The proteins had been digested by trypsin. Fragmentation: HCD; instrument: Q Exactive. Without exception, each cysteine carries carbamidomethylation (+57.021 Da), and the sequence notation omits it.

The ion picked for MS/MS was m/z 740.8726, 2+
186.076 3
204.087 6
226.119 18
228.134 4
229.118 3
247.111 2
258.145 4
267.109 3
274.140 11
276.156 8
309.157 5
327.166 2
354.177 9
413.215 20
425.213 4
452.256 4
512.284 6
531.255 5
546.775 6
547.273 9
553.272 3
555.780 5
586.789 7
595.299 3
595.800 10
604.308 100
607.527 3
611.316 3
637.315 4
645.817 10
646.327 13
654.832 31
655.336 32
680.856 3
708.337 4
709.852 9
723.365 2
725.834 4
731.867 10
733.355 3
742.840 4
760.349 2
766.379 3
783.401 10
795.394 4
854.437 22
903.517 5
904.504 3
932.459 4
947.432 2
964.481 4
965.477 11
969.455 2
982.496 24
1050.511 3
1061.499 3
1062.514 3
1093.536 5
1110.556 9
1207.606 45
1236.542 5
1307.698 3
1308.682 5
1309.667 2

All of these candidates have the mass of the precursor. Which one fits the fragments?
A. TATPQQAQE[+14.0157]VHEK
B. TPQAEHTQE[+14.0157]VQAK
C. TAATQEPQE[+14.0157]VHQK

Final answer: A, TATPQQAQE[+14.0157]VHEK. Per candidate, the matched b and y ions number 13 for A, 1 for B and 1 for C.

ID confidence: probable, 90%
Matched peaks: y2 (276.156), y3 (413.215), y4 (512.284), y5 (655.336), y6 (783.401), y7 (854.437), y8 (982.496), y9 (1110.556), y9^2+ (555.780), y10 (1207.606), y10^2+ (604.308), y11^2+ (654.832), b3 (274.140), y2-H2O (258.145), y6-NH3 (766.379), y8-H2O (964.481), y8-NH3 (965.477), y9-NH3 (1093.536), y9-H2O^2+ (546.775), y9-NH3^2+ (547.273), y10-H2O^2+ (595.299), y10-NH3^2+ (595.800), precursor-H2O^2+ (731.867), PQ internal (226.119), HE internal (267.109), TPQ-H2O internal (309.157), TPQ internal (327.166), PQQ internal (354.177), PQQA internal (425.213), PQQAQ internal (553.272)